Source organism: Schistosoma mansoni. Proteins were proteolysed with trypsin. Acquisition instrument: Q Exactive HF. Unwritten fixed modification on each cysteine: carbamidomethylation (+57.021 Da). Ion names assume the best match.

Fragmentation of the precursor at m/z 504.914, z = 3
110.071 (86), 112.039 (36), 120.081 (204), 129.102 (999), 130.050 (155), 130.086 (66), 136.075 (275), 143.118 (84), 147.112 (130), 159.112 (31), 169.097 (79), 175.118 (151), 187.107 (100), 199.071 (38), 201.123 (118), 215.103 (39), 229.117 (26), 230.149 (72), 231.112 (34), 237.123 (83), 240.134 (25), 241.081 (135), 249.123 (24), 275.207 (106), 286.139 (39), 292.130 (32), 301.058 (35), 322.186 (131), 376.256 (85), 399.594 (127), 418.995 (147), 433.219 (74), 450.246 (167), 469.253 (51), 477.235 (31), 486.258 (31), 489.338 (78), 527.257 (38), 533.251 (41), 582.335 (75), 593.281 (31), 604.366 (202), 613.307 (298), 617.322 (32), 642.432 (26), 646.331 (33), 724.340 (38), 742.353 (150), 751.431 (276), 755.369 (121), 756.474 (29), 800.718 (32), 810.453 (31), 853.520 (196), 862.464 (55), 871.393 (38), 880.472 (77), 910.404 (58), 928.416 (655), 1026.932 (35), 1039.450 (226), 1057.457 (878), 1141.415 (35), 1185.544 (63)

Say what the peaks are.
175.118 = y1 +R | 322.186 = y2 +F | 450.246 = y3 +Q | 613.307 = y4 +Y | 742.353 = y5 +E | 871.393 = y6 +E | 928.416 = y7 +G | 1057.457 = y8 +E | 1185.544 = y9 +K | 593.281 = y9²⁺ | 215.103 = b2 +VD | 433.219 = y3-NH3 | 724.340 = y5-H2O | 910.404 = y7-H2O | 1039.450 = y8-H2O | 187.107 = a2 | 201.123 = DL-CO internal | 229.117 = DL internal | 292.130 = YQ internal | 486.258 = DLKE internal | 120.081 = F immonium | 136.075 = Y immonium

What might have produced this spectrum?
VDLKEGEEYQFR (confidence 99%)

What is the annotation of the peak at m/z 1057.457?
That peak, m/z 1057.457, is y8: the last 8 residues (EGEEYQFR), charge 1+.

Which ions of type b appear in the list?
b2.

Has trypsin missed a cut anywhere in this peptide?
1, located after K4.

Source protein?
non-specific serine/threonine protein kinase (A0A5K4ELN3), residues 1217 to 1228; number of other genes with the same peptide: 1.